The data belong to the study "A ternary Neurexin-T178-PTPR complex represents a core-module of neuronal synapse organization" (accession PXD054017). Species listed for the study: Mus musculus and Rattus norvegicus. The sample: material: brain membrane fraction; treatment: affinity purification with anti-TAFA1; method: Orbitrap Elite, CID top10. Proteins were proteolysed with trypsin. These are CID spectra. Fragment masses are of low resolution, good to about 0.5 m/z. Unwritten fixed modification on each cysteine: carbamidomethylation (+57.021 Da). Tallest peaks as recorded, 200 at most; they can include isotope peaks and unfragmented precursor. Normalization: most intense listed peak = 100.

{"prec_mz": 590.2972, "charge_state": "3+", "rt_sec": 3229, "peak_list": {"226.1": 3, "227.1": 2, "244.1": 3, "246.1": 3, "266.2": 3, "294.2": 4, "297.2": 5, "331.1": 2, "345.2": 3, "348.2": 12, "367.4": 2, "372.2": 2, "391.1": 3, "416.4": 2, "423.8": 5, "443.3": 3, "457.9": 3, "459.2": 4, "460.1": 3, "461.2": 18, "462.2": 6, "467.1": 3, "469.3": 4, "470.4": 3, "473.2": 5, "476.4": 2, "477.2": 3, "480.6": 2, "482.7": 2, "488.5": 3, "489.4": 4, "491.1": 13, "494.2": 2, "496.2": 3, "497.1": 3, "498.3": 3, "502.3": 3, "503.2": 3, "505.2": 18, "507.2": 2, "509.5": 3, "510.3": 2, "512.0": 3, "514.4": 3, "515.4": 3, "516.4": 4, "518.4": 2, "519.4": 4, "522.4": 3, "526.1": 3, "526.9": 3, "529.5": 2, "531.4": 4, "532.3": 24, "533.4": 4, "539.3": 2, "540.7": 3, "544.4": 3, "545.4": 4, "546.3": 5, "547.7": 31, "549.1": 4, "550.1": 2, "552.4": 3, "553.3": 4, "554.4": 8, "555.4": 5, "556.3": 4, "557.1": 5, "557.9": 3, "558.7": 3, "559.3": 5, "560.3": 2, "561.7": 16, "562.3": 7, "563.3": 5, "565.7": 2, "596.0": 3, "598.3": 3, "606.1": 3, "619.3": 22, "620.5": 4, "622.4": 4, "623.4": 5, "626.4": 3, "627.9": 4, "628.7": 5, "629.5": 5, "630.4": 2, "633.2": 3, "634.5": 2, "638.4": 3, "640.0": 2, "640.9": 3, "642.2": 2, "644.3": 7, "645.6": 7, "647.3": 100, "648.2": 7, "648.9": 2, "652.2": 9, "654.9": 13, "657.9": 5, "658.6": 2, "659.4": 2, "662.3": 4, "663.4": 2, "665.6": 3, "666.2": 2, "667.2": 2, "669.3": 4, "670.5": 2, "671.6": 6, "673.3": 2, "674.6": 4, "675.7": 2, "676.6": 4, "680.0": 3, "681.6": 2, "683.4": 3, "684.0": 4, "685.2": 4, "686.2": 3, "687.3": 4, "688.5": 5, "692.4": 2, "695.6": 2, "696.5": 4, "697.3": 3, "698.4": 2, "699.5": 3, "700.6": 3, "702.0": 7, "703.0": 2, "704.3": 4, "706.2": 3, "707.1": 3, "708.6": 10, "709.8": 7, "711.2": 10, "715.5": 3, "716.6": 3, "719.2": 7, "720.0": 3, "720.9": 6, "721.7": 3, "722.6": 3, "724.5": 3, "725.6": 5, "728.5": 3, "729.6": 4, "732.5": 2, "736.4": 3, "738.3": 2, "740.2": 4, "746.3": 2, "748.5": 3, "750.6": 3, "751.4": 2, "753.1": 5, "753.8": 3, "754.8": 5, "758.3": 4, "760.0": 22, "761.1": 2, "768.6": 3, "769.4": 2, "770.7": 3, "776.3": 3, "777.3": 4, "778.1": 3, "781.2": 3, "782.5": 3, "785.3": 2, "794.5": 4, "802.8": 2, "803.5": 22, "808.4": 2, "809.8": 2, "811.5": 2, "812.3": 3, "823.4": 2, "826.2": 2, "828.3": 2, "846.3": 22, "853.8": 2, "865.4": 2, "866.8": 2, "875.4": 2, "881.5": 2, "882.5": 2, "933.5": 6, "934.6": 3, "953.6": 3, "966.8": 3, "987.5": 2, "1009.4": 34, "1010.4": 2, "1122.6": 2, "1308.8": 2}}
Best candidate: unknown
Precursor neutral mass: 1767.870 Da